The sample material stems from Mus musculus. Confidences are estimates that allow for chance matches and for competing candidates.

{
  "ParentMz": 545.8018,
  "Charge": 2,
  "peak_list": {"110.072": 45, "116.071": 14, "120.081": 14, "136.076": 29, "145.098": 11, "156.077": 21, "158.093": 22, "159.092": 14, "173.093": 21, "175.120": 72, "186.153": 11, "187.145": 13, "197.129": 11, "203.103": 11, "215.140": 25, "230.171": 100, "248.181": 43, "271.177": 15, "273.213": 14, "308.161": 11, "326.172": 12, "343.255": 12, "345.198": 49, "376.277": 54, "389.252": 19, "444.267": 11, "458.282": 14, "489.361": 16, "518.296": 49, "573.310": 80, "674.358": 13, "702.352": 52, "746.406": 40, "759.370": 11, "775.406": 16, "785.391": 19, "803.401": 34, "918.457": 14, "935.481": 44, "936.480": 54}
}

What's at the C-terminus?
The residue is arginine (R).

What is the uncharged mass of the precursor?
1089.589 Da, where the mass equals 2 times (m/z − 1.00728).

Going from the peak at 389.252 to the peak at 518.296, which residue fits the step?
A gap of 129.044 fits glutamine (Q) with deamidation, residue mass 129.043.

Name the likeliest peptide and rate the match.
[TMT6plex]-DEVQ[Deamidated]TLR - confident

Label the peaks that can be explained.
mz,ion
230.17,tag ion
573.31,b3
175.12,y1
702.35,b4
345.20,b1
518.30,y4
746.41,y6
803.40,b5
158.09,y1-NH3
389.25,y3
785.39,b5-H2O
775.41,a5
271.18,y2-NH3
674.36,a4

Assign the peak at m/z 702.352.
The peak at m/z 702.352 is b4: the first 4 residues (DEVQ), charge 1+.

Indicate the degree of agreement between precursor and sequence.
The theoretical m/z is 545.8007, which gives an error of +2.0 ppm.

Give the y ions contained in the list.
y1, y3, y4 and y6.

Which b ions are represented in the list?
b1, b3, b4 and b5.